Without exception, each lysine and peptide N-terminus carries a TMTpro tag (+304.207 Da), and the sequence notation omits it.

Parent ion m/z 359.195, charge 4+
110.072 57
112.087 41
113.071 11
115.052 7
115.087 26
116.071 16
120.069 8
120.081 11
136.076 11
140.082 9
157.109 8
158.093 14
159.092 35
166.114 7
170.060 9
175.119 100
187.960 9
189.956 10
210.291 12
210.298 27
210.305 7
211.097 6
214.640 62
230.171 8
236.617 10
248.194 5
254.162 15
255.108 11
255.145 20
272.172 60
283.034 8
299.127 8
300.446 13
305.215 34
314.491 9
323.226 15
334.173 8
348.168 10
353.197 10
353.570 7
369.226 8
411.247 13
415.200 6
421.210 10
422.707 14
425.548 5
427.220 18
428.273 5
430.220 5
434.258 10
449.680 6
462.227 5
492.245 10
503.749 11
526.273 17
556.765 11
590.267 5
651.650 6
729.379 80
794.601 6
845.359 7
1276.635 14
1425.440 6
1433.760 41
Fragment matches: 175.119 [y1], 729.379 [y5], 214.640 [y3 2+], 272.172 [y2], 112.087 [imm R-NH3], 1433.760 [p], 159.092 [imm W], 305.215 [whole tag], 255.145 [y2-NH3], 526.273 [y4-NH3], 254.162 [y2-H2O], 158.093 [y1-NH3], 422.707 [y6 2+], 411.247 [y3-NH3], 503.749 [b5 2+], 492.245 [y7-NH3 2+], 353.197 [b3 2+], 434.258 [b1], 334.173 [y7 3+], 157.109 [y1-H2O], 428.273 [y3]
Shortlist:
  ERDWDRPR | very strong
Mods: only the fixed ones; Formula: C55[13C]7H97N19[15N]2O18; Bonds covered: 6 of 7; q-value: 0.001; Species: Homo sapiens; Order not shown by the fragments: W4-D5

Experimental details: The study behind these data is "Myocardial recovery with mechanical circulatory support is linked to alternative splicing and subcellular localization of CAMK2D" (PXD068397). The sample derives from Homo sapiens. The protease used was trypsin. Acquisition was done on Q Exactive HF-X. Charge deconvolution was applied to those fragments whose charge was readable.